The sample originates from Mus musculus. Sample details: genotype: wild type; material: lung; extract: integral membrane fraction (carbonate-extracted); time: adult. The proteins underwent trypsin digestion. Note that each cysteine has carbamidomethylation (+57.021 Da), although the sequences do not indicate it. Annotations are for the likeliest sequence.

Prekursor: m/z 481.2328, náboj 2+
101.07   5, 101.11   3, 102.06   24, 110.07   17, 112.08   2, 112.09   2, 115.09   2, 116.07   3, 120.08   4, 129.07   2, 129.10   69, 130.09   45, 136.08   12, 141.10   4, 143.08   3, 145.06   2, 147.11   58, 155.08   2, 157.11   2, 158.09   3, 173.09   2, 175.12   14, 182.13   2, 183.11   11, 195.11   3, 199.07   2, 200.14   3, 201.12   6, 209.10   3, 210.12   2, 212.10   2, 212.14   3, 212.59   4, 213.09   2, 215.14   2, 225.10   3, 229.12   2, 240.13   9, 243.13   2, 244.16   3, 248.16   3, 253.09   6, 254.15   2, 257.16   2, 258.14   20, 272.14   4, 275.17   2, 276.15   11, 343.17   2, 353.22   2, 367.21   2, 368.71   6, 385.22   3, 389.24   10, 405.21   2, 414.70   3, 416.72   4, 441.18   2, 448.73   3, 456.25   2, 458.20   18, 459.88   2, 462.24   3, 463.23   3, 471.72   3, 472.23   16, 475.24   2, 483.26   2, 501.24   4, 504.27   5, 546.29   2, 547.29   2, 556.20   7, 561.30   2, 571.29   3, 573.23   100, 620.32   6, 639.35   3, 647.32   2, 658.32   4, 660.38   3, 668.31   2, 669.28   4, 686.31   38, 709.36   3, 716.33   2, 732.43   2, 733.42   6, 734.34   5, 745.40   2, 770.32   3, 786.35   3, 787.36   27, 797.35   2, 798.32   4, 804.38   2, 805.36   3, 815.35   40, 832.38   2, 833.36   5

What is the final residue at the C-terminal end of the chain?
K (lysine).

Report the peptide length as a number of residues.
It contains 8 residues.

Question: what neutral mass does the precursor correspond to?
960.451 Da [(m/z − 1.00728) × 2].

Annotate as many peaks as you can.
147.11 y1
276.15 y2
389.24 y3
504.27 y4
272.14 b2
458.20 b4
573.23 b5
686.31 b6
815.35 b7
129.10 y1-H2O
130.09 y1-NH3
258.14 y2-H2O
441.18 b4-NH3
556.20 b5-NH3
669.28 b6-NH3
798.32 b7-NH3
658.32 a6
787.36 a7
472.23 prec-H2O 2+
201.12 int(DL-CO)
215.14 int(LE-CO)
229.12 int(DL)
243.13 int(LE)
101.11 Imm-K
102.06 Imm-E
112.09 Imm-R-NH3

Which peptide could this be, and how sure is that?
  RDADDLEK (99%)

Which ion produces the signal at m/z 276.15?
m/z 276.15 is labelled y2, which refers to the last 2 residues (EK), charge 1+.

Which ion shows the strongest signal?
m/z 573.23 is b5: the first 5 residues (RDADD), charge 1+.

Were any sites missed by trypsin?
1 skipped, after R1.